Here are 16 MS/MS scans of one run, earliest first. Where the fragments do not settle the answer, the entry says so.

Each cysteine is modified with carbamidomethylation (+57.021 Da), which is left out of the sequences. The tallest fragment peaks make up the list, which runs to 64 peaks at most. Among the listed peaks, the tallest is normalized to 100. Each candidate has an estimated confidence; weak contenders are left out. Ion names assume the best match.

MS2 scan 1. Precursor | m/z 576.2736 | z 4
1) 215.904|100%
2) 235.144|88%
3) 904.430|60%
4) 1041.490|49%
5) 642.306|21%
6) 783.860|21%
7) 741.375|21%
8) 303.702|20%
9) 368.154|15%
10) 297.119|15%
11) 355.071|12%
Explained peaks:
- 642.306: y6
- 741.375: y7
- 904.430: y8
- 1041.490: y9
- 783.860: y14-NH3²⁺
- 235.144: a2
First choice: YVEGAGAANTNNVHYVSGYSTK
Match confidence: 60%

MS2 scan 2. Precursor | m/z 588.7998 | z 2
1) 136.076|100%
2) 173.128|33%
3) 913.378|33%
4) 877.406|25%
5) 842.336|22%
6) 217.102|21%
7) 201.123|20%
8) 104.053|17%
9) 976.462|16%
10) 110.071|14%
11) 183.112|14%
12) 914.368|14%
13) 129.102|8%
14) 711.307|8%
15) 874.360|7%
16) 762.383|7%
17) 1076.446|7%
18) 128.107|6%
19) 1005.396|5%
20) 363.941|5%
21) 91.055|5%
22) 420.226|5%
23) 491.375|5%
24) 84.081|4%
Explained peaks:
- 420.226: y4
- 762.383: y7
- 877.406: y8
- 976.462: y9
- 201.123: b2
- 129.102: y1-H2O
- 183.112: b2-H2O
- 173.128: a2
- 84.081: immonium K-NH3
- 104.053: immonium M
First choice: VTVDEVNAAMK
Match confidence: 90%

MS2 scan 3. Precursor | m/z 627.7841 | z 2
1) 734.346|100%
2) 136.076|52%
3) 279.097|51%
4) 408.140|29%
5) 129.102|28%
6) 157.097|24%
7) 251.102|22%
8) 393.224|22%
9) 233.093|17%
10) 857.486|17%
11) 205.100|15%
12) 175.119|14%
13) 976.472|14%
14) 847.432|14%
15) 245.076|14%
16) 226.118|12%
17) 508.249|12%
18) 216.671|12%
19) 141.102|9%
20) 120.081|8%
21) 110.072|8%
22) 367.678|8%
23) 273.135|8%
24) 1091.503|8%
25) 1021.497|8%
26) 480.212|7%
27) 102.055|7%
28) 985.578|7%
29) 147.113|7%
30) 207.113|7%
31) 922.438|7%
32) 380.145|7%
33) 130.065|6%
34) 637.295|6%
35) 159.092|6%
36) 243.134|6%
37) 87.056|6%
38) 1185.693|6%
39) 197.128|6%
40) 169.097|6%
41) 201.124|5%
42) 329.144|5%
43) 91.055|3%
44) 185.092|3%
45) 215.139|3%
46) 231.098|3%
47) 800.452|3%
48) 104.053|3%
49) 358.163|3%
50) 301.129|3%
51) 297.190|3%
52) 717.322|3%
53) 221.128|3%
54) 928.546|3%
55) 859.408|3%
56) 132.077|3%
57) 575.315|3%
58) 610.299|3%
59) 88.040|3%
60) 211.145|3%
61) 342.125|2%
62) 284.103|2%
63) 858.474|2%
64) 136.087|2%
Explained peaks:
- 175.119: y1
- 393.224: y3
- 508.249: y4
- 637.295: y5
- 734.346: y6
- 367.678: y6²⁺
- 847.432: y7
- 976.472: y8
- 1091.503: y9
- 279.097: b2
- 408.140: b3
- 717.322: y6-NH3
- 251.102: a2
- 380.145: a3
- 211.145: LP internal
- 215.139: EL-CO internal
- 243.134: EL internal
- 245.076: DE internal
- 358.163: DEL internal
- 88.040: immonium D
- 102.055: immonium E
- 120.081: immonium F
- 136.076: immonium Y
First choice: YDELPEDAFR
Match confidence: 99%

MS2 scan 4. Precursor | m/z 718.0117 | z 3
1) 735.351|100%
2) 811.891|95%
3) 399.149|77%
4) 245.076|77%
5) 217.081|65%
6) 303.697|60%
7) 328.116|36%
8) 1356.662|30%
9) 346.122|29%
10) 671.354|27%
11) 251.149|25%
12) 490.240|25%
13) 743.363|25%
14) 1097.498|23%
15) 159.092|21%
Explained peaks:
- 1356.662: y10
- 743.363: y11²⁺
- 811.891: y12²⁺
- 245.076: b2
- 346.122: b3
- 328.116: b3-H2O
- 399.149: b4-H2O
- 217.081: a2
- 251.149: IH internal
First choice: DETAIHEIEENREYYLK
Match confidence: 90%

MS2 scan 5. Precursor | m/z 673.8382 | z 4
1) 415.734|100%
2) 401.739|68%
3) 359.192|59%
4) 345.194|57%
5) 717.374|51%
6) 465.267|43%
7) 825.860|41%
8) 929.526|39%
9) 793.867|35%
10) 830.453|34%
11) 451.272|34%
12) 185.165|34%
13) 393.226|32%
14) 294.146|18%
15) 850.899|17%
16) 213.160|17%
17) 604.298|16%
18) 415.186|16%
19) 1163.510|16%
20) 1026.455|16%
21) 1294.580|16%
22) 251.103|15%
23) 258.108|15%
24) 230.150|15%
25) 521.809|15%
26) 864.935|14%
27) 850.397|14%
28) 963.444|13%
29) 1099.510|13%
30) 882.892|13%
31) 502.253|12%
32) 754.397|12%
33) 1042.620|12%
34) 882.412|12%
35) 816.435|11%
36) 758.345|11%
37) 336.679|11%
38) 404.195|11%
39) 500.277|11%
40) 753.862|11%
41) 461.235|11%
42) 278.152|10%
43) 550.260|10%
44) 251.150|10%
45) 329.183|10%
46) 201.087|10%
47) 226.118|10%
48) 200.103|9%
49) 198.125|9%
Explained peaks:
- 294.146: y2
- 1026.455: y9
- 1163.510: y10
- 825.860: y15²⁺
- 882.412: y16²⁺
- 604.298: b5
- 717.374: b6
- 359.192: b6²⁺
- 830.453: b7
- 415.734: b7²⁺
- 929.526: b8
- 465.267: b8²⁺
- 1042.620: b9
- 521.809: b9²⁺
- 230.150: y2-CH4SO
- 404.195: y3-H2O
- 500.277: y5-CH4SO
- 1099.510: y10-CH4SO
- 793.867: y15-CH4SO²⁺
- 198.125: b2-H2O
- 185.165: IV-CO internal
- 200.103: AQ internal
- 201.087: AE internal
- 213.160: IV internal
- 251.150: HL internal
- 258.108: AEG internal
- 502.253: NHHL internal
First choice: SKNHHLIVLAEGVMHGEEFAAQM(ox)K
Match confidence: 90%

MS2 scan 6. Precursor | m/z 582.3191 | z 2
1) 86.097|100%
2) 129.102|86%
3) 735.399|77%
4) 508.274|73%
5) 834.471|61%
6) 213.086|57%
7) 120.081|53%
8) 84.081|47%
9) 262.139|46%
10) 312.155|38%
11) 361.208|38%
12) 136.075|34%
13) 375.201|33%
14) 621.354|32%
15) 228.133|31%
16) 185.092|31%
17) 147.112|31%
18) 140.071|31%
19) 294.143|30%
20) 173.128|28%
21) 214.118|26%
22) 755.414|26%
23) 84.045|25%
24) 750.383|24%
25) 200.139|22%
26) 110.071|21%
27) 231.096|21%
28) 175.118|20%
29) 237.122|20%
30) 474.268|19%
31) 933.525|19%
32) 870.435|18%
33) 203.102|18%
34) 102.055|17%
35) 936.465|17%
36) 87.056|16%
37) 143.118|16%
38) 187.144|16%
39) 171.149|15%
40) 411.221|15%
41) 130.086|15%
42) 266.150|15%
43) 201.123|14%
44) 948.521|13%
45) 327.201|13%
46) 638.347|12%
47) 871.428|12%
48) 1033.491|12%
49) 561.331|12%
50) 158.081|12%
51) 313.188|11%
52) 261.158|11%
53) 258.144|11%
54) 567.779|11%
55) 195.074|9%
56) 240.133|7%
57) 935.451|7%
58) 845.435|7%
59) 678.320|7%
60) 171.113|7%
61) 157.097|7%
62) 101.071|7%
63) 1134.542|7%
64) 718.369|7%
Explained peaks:
- 147.112: y1
- 262.139: y2
- 361.208: y3
- 508.274: y4
- 621.354: y5
- 735.399: y6
- 834.471: y7
- 933.525: y8
- 231.096: b2
- 129.102: y1-H2O
- 130.086: y1-NH3
- 718.369: y6-NH3
- 213.086: b2-H2O
- 312.155: b3-H2O
- 411.221: b4-H2O
- 638.347: b6-H2O
- 102.055: a1
- 203.102: a2
- 173.128: TV-CO internal
- 200.139: NI-CO internal
- 201.123: TV internal
- 214.118: VN internal
- 228.133: NI internal
- 261.158: IF internal
- 313.188: VVN internal
- 327.201: VNI internal
- 375.201: NIF internal
- 474.268: VNIF internal
- 84.045: immonium E-H2O
- 84.081: immonium K-NH3
- 86.097: immonium L/I
- 87.056: immonium N
- 120.081: immonium F
First choice: ETVVNIFVDK
Match confidence: 99%

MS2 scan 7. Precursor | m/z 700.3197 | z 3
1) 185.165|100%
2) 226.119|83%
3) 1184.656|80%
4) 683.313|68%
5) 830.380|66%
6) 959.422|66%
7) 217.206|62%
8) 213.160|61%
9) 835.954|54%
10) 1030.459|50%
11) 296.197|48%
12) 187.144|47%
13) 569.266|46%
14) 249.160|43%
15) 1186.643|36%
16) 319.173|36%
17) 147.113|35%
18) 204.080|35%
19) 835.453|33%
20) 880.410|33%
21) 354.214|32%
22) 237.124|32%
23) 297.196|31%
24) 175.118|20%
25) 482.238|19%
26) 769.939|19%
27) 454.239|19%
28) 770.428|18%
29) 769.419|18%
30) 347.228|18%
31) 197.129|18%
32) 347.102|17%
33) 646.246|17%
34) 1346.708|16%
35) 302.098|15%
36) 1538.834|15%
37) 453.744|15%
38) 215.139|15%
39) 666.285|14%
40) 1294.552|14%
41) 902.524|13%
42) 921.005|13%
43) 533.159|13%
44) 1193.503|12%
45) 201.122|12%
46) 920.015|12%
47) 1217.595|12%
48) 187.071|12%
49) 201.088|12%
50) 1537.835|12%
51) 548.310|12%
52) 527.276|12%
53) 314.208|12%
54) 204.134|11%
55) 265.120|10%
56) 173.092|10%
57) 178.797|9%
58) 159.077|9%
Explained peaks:
- 175.118: y1
- 319.173: y3
- 482.238: y4
- 569.266: y5
- 683.313: y6
- 830.380: y7
- 959.422: y8
- 1030.459: y9
- 1193.503: y10
- 1294.552: y11
- 666.285: y6-NH3
- 249.160: a2
First choice: YLEENGVTYAEFNSYGSR
Match confidence: 99%

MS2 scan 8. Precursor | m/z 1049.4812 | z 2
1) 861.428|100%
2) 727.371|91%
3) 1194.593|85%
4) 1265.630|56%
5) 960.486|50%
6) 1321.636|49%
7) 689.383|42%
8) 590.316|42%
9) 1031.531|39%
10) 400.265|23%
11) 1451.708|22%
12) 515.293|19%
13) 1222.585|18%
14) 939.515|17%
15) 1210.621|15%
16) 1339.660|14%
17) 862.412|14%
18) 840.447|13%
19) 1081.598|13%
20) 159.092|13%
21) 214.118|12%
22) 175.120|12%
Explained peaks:
- 590.316: y5
- 689.383: y6
- 861.428: y8
- 960.486: y9
- 1031.531: y10
- 1194.593: y11
- 1265.630: y12
- 1451.708: y13
- 214.118: b3
- 159.092: immonium W
First choice: GGVADSCWAYAVGDVSQEVK
Match confidence: 90%

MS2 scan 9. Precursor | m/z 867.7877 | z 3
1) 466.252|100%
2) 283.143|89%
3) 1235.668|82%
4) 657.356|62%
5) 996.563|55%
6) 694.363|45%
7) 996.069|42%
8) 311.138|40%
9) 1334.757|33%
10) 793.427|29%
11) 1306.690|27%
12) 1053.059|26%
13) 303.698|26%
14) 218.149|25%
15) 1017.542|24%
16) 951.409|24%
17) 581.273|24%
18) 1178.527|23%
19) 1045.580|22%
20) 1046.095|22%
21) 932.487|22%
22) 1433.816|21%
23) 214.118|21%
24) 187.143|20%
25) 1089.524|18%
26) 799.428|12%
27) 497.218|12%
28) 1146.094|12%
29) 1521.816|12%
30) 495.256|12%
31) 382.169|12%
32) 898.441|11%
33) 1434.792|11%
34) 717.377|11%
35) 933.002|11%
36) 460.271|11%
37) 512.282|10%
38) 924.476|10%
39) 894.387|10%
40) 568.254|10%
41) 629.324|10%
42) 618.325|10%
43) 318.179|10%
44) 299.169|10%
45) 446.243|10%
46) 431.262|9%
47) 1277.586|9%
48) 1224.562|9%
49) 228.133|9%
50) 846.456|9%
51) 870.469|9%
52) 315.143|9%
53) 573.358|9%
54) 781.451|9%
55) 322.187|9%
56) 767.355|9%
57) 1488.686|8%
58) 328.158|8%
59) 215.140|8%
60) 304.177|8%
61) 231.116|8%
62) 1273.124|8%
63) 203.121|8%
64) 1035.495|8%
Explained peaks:
- 218.149: y2
- 460.271: y4
- 573.358: y5
- 781.451: y7
- 1235.668: y11
- 618.325: y11²⁺
- 1306.690: y12
- 1434.792: y13
- 1521.816: y14
- 846.456: y16²⁺
- 932.487: y18²⁺
- 1017.542: y20²⁺
- 1053.059: y21²⁺
- 1146.094: y22²⁺
- 311.138: b2
- 497.218: b3
- 568.254: b4
- 283.143: a2
- 228.133: GIG internal
- 299.169: AGIG internal
- 315.143: WAG internal
- 322.187: HAI internal
First choice: YFWAGIGDGISKAPEVEHAILEAK
Match confidence: 90%

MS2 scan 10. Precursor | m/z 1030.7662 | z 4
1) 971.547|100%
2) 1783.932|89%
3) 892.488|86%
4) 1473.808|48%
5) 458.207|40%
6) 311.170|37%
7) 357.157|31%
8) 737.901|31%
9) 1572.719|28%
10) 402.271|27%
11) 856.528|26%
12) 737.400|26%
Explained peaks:
- 402.271: y4
- 856.528: y8
- 971.547: y9
- 1473.808: y13
- 737.400: y13²⁺
- 892.488: y16²⁺
- 458.207: b4
- 311.170: PVN internal
- 357.157: PMQ internal
- 737.901: y13²⁺+i
First choice: TPMQWDASQNAGFSTADKTWLPVNPNYKDINVQAALK
Match confidence: 60%

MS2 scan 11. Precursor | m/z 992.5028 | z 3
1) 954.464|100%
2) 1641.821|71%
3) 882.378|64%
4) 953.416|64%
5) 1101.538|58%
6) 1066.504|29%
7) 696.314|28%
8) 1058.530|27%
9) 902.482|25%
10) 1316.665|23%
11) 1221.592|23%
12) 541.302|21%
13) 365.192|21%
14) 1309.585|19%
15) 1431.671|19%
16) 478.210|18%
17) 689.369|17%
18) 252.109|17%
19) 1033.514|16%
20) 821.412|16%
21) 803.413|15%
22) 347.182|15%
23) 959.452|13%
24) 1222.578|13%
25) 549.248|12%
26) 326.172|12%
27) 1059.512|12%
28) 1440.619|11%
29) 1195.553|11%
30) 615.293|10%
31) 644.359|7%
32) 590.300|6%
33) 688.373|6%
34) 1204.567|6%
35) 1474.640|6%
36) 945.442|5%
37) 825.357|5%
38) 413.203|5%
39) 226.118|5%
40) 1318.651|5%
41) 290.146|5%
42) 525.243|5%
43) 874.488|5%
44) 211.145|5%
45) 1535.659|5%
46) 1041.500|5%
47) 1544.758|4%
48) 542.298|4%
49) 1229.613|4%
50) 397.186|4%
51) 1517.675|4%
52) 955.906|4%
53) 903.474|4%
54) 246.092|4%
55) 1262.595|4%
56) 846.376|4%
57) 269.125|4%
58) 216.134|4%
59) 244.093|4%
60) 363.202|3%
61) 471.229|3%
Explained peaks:
- 615.293: y4
- 954.464: y7
- 1101.538: y8
- 1229.613: y9
- 1316.665: y10
- 1431.671: y11
- 1544.758: y12
- 1641.821: y13
- 821.412: y13²⁺
- 211.145: b2
- 959.452: b9
- 1058.530: b10
- 1221.592: b11
- 1041.500: b10-NH3
- 1204.567: b11-NH3
- 216.134: SK internal
- 244.093: EN internal
- 269.125: PGN internal
- 326.172: PID internal
- 363.202: SKF internal
- 413.203: PIDS internal
- 525.243: PGNQQ internal
First choice: LPGNQQGTYVYLPIDSKFPLENYYR
Match confidence: 99%
Another precursor seems to contribute: HDLPQVNVMNDDGTMNELAGEFAGMDR (3+), giving y2 290.146, y6 696.314, y7 825.357, y8 882.378, y9 953.416, y12 1309.585, y13 1440.619

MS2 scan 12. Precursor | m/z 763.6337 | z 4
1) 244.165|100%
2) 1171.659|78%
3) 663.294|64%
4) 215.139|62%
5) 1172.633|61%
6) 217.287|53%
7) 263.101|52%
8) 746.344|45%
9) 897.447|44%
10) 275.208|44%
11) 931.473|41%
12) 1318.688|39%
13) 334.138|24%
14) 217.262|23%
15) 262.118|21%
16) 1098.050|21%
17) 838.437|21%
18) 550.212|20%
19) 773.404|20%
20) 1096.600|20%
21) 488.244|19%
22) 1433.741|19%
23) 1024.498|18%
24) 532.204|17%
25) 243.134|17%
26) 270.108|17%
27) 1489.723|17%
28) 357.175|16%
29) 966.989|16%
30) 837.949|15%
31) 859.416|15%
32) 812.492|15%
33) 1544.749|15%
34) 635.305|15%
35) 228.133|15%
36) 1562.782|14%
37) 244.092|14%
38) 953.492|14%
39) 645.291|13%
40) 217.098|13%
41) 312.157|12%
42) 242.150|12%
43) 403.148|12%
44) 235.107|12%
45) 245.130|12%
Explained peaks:
- 275.208: y2
- 812.492: y6
- 1171.659: y9
- 1433.741: y11
- 837.949: y13²⁺
- 263.101: b2
- 334.138: b3
- 550.212: b5
- 663.294: b6
- 859.416: b8
- 1544.749: y12-NH3
- 532.204: b5-H2O
- 645.291: b6-H2O
- 235.107: a2
- 635.305: a6
- 357.175: IQD internal
First choice: FDASEIPVFNAGEIQDFPFDKYFVKK
Match confidence: 90%

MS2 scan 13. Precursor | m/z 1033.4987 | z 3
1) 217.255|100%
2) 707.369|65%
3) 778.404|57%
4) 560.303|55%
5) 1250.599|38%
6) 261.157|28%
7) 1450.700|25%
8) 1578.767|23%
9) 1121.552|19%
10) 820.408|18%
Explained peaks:
- 261.157: y2
- 560.303: y5
- 707.369: y6
- 778.404: y7
- 1121.552: y10
- 1250.599: y11
- 1450.700: y13
- 1578.767: y15
- 820.408: b7
First choice: ISMVFQNPDNQFVGATVEDDIAFGLENK
Match confidence: 90%

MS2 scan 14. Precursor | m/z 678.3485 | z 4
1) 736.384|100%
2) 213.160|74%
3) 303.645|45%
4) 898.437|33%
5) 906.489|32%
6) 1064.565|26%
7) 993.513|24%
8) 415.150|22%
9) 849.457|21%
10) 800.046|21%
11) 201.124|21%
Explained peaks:
- 736.384: y6
- 849.457: y7
- 906.489: y8
- 993.513: y9
- 1064.565: y10
- 213.160: b2
First choice: VLVSVENVDTDTIFNASGLDFDVLK
Match confidence: 90%

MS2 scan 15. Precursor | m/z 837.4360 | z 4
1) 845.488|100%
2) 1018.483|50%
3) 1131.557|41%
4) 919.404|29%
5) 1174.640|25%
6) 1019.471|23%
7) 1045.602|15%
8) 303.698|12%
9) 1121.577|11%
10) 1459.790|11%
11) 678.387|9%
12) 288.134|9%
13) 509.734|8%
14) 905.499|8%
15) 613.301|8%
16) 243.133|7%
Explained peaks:
- 845.488: y7
- 1045.602: y9
- 1174.640: y10
- 1459.790: y13
- 919.404: b9
- 1018.483: b10
- 509.734: b10²⁺
- 1131.557: b11
- 243.133: IE internal
First choice: RAATTTDSDVIITEVGGTVGDIESLPFLEALR
Match confidence: 60%

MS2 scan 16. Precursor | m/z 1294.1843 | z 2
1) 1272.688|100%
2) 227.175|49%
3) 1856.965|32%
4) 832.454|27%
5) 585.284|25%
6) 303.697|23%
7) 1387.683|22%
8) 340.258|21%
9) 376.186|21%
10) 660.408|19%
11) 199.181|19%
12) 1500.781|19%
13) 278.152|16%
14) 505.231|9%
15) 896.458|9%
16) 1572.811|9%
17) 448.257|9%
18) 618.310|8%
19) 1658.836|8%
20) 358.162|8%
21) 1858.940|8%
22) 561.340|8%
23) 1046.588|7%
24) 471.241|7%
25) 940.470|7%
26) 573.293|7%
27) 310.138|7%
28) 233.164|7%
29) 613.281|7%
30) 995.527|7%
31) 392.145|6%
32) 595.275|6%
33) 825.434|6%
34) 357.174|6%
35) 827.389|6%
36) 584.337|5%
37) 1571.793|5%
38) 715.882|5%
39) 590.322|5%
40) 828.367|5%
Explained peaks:
- 278.152: y2
- 448.257: y4
- 561.340: y5
- 660.408: y6
- 832.454: y8
- 1046.588: y10
- 1272.688: y12
- 1500.781: y14
- 1856.965: y18
- 227.175: b2
- 340.258: b3
- 584.337: b5-H2O
- 199.181: a2
- 357.174: PTSA internal
- 376.186: LFD internal
- 392.145: FDE internal
- 505.231: LFDE internal
- 585.284: PTSALD internal
- 613.281: PETIGD internal
First choice: LLLFDEPTSALDPETIGDVLAVMK
Match confidence: 99%

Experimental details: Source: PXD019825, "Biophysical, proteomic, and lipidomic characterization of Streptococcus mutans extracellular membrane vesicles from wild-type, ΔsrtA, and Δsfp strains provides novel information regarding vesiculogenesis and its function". The sample is from Streptococcus mutans serotype C. Peptides were produced with trypsin as the protease. Instrument for these spectra: Q Exactive HF.